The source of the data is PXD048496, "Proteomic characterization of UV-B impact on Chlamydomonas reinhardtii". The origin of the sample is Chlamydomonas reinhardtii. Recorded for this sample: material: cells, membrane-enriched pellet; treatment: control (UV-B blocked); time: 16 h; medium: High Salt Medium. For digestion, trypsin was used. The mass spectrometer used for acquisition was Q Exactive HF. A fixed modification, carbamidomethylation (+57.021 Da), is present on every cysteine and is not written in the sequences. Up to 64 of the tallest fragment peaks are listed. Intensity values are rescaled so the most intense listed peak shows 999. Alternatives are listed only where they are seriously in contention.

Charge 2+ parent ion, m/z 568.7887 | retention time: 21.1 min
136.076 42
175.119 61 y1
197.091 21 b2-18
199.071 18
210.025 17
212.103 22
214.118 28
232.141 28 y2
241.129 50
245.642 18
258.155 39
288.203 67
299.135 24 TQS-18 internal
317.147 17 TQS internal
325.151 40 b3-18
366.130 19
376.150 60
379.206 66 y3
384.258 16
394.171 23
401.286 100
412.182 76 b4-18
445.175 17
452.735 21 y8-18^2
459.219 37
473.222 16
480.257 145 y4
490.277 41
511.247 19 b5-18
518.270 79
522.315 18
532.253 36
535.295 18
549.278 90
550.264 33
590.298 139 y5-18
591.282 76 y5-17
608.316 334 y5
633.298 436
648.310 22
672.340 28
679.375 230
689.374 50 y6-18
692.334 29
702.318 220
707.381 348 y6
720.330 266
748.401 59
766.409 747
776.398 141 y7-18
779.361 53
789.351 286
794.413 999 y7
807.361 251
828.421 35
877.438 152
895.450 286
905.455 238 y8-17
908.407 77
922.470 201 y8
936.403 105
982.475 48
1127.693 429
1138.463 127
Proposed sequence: [Acetyl]-ATQSVQTFGR
Reliability: 99%
Modified residues: acetylation on the N-terminus; Formula: C48H77N15O17; Theoretical neutral mass: 1135.5622 Da; Precursor mass error: +0.6 ppm; Matched intensity: 39%; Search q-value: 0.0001; Protein match: Small ribosomal subunit protein uS9c (CHLRE_13g573351v5, A8HSU7); Position in protein: 2-11; Neutral mass: 1135.563 Da; Residues the ladder does not order: A1-T2